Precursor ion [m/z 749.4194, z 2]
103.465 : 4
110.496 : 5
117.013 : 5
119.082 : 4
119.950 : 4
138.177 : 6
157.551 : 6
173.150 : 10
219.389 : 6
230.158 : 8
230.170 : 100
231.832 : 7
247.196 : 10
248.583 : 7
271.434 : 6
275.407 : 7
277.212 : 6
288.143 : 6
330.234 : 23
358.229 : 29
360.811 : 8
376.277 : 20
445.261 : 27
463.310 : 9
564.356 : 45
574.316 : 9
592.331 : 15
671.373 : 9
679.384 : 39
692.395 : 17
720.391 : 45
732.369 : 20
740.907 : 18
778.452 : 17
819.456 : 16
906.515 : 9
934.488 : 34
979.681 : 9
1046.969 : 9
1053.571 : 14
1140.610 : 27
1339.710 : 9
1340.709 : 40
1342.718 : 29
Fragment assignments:
376.28 y1 +K[TMT6plex]
463.31 y2 +S
564.36 y3 +T
679.38 y4 +D
778.45 y5 +V
906.52 y6 +Q
1053.57 y7 +F
1140.61 y8 +S
358.23 b1 +[TMT6plex]-Q
445.26 b2 +S
592.33 b3 +F
720.39 b4 +Q
819.46 b5 +V
934.49 b6 +D
574.32 b3-H2O
330.23 a1
692.40 a4
740.91 parent-NH3^2
230.17 cleaved tag
Putative peptide: [TMT6plex]-QSFQVDTSK[TMT6plex] (prob. 99%)
Mods: a TMT 6/10/11-plex tag on the N-terminus and a TMT 6/10/11-plex tag on K9 | Calculated mass: 1496.8241 Da | Bond coverage: 8 of 8 | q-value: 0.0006 | Precursor neutral mass: 1496.824 Da

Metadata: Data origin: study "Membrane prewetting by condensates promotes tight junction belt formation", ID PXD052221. The sample was sourced from Canis lupus familiaris. The sample: strain: MDCK-II. Protease: trypsin. The mass spectrometer was Orbitrap Fusion Lumos.